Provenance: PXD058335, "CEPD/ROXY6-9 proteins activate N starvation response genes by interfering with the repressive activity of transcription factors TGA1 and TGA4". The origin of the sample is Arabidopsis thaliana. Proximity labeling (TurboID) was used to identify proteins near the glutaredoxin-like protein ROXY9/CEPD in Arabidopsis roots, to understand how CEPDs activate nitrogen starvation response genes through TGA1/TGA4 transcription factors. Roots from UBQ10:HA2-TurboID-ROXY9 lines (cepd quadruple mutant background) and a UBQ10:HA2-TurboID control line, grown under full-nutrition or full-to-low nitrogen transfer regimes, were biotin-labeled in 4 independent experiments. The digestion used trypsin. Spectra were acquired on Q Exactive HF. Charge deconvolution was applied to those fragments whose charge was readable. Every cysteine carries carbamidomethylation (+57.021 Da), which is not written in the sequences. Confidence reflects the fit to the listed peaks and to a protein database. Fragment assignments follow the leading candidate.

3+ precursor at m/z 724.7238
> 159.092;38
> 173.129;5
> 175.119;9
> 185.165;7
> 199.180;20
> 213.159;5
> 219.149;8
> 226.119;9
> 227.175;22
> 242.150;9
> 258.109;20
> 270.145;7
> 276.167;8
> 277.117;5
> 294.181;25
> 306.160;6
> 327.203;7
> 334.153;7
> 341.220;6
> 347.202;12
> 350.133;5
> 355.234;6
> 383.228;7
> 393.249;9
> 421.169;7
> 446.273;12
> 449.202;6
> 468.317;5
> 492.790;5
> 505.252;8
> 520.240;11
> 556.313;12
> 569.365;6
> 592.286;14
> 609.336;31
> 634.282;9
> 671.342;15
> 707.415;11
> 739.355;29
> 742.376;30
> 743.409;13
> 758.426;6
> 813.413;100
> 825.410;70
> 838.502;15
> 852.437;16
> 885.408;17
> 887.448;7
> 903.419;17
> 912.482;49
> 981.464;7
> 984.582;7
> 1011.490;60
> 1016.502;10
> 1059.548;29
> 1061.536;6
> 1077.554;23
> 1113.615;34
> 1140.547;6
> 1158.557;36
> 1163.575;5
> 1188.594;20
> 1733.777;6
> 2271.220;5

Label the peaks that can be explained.
199.180 [a2], 227.175 [b2], 242.150 [int. VAA], 258.109 [int. AAD], 270.145 [y4-NH3++], 294.181 [y2], 350.133 [int. ADY], 355.234 [int. ILQ], 393.249 [y3], 421.169 [int. AADY], 449.202 [int. ADYV], 468.317 [b4], 556.313 [y4], 569.365 [b5], 671.342 [y5], 742.376 [y6], 813.413 [y7], 838.502 [b8-H2O], 912.482 [y8], 1059.548 [y9], 1113.615 [b10], 1188.594 [y10]

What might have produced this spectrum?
{"IILQTSSIQEFVAADYVFK": 0.99}

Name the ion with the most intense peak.
m/z 813.413, ion y7, the last 7 residues (AADYVFK), charge 1+.

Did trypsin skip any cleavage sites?
There are none.

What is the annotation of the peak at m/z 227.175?
Identity of m/z 227.175: b2 - the first 2 residues (II), charge 1+.